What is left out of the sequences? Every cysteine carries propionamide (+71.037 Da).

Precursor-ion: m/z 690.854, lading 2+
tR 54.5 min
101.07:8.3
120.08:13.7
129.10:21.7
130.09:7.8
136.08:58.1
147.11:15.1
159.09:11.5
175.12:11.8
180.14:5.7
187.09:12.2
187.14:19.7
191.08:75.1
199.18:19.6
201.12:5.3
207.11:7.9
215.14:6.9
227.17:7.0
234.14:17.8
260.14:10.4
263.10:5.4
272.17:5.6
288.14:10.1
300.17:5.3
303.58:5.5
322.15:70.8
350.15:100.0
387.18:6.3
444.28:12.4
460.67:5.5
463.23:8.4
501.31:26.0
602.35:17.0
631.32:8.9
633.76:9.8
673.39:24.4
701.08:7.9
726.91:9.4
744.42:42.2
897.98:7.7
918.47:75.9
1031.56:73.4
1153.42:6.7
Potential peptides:
* YWLCAATGPSIK (confidence 99%)
Modifications: only the fixed ones
Elemental formula: C64H97N15O17S
Monoisotopic mass: 1379.6908 Da
Explained intensity: 68%
Cleavages seen: 8 of 11
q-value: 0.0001
Protein: Small ribosomal subunit protein RACK1 (RACK1, P63243)
Position in protein: 246-257
Protein's organism: Bos taurus
Neutral mass: 1379.693 Da
Residues the ladder does not order: Y1-W2, P9-I11
Fragment assignments:
350.15: b2
918.47: y9
1031.56: y10
322.15: a2
136.08: Imm-Y
744.42: y8
501.31: y5
673.39: y7
129.10: y1-18
602.35: y6
147.11: y1
444.28: y4
159.09: Imm-W
260.14: internal LC-28
288.14: internal LC
463.23: b3
130.09: y1-17
272.17: internal WL-28
300.17: internal WL
201.12: internal SI

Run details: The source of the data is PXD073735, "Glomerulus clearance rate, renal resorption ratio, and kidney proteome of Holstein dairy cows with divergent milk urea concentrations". Origin (species): Bos taurus. Experimental condition: strain: German Holstein; material: kidney cortex and medulla; medium: total mixed ration, 15% crude protein. Enzymatic digestion was performed using trypsin. Data acquired on Q Exactive HF.